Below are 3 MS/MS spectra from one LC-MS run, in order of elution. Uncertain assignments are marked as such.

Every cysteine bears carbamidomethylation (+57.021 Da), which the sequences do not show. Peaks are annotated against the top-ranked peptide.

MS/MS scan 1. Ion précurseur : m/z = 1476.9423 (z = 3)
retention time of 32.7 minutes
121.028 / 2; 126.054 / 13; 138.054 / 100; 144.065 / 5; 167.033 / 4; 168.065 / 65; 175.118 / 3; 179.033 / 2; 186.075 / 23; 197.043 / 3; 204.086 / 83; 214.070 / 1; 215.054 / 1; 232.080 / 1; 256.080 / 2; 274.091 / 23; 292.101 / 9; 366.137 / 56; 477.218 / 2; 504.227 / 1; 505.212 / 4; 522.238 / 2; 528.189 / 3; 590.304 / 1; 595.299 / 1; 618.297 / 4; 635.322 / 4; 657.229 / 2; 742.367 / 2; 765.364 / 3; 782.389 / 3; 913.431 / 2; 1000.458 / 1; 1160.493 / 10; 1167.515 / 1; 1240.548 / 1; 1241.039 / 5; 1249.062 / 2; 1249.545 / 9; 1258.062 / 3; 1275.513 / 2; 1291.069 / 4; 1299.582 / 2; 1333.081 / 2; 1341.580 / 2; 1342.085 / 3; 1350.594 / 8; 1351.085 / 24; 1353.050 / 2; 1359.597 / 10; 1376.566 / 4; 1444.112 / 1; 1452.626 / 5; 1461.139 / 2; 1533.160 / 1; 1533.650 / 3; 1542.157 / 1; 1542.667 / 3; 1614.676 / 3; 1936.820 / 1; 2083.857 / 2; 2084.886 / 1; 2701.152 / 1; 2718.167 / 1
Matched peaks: 175.118 (y1 +R), 595.299 (y4 +CLF), 742.367 (y5 +F), 913.431 (y7 +GN), 1000.458 (y8 +S), 1160.493 (y9 +C), 1275.513 (y10 +D), 1376.566 (y11 +T), 522.238 (b4), 635.322 (b5 +L), 782.389 (b6 +F), 504.227 (b4-H2O), 505.212 (b4-NH3), 618.297 (b5-NH3), 765.364 (b6-NH3), 138.054 (HexNAc fragment oxonium), 144.065 (HexNAc fragment oxonium), 168.065 (HexNAc-2H2O oxonium), 186.075 (HexNAc-H2O oxonium), 204.086 (HexNAc oxonium), 274.091 (NeuAc-H2O oxonium), 292.101 (NeuAc oxonium), 366.137 (HexHexNAc oxonium), 528.189 (Hex2HexNAc oxonium), 657.229 (HexHexNAcNeuAc oxonium), 1258.062 (Y0^2), 1359.597 (Y1^2), 1461.139 (Y2^2), 1542.157 (Y3^2), 2718.167 (Y1), 1542.667 (Y3^2 M+1)
Assignment: QQQHLFGSNVTDCSGNFCLFR plus an N-glycan of composition HexNAc4Hex5NeuAc1 (+1913.677 Da), site not determined [fairly high]
Observed mass: 4427.805 Da

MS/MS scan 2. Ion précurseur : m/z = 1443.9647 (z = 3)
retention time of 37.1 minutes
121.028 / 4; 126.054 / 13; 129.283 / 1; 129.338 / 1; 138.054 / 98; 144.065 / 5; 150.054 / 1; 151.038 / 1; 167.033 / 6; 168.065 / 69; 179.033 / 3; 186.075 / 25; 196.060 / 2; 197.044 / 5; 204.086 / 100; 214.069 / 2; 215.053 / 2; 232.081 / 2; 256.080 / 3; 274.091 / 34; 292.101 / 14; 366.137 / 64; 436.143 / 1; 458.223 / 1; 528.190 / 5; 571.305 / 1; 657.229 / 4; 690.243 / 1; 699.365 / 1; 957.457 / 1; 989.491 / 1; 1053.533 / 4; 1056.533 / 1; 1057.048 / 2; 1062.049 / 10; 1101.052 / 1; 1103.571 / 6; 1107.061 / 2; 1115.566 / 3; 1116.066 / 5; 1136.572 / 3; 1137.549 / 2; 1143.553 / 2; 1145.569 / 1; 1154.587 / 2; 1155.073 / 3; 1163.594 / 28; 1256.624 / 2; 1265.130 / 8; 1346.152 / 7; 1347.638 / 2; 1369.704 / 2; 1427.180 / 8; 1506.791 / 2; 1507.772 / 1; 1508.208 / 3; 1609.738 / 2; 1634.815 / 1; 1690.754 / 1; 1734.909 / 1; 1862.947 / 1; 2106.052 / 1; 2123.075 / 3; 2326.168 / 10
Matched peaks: 458.223 (b4), 571.305 (b5 +L), 699.365 (b6 +Q), 1143.553 (b10), 1256.624 (b11 +I), 1369.704 (b12 +L), 1506.791 (b13 +H), 1634.815 (b14 +Q), 1862.947 (b16 +VE), 138.054 (HexNAc fragment oxonium), 144.065 (HexNAc fragment oxonium), 168.065 (HexNAc-2H2O oxonium), 186.075 (HexNAc-H2O oxonium), 204.086 (HexNAc oxonium), 274.091 (NeuAc-H2O oxonium), 292.101 (NeuAc oxonium), 366.137 (HexHexNAc oxonium), 528.190 (Hex2HexNAc oxonium), 657.229 (HexHexNAcNeuAc oxonium), 1062.049 (Y0^2), 1163.594 (Y1^2), 1265.130 (Y2^2), 1346.152 (Y3^2), 1427.180 (Y4^2), 1508.208 (Y5^2), 2123.075 (Y0), 2326.168 (Y1)
Assignment: VDKDLQSLEDILHQVEN(HexNAc4Hex5NeuAc2)K with an M+2 precursor [fairly high]
Theoretical neutral mass: 4326.8631 Da | Observed mass: 4328.872 Da (M+2 peak)

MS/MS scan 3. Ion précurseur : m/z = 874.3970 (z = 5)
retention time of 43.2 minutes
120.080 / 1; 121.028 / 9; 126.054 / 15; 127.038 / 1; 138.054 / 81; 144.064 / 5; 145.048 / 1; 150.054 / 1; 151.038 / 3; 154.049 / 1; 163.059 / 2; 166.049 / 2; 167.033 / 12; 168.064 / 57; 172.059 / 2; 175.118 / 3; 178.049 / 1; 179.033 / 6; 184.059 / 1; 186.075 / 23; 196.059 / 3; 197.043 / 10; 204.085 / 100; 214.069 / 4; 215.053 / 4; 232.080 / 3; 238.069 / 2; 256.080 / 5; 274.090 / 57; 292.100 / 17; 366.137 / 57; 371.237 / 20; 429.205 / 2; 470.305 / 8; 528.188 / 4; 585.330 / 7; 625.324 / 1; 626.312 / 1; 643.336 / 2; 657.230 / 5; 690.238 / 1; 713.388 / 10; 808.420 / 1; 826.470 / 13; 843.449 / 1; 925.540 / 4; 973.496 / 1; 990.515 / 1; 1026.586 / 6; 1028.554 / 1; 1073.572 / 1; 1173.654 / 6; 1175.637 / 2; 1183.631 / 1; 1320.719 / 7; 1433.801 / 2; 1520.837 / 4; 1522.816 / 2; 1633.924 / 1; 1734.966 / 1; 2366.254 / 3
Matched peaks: no ion series assigned
Assignment: not identified
Observed mass: 4366.949 Da

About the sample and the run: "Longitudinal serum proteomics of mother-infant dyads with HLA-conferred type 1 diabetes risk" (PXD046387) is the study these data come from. The specimen is from Homo sapiens. The sample: material: cord blood serum; clinical group: HLA-conferred type 1 diabetes risk; time: birth. Digestion was done with trypsin. How were the spectra acquired? On Q Exactive HF, using HCD.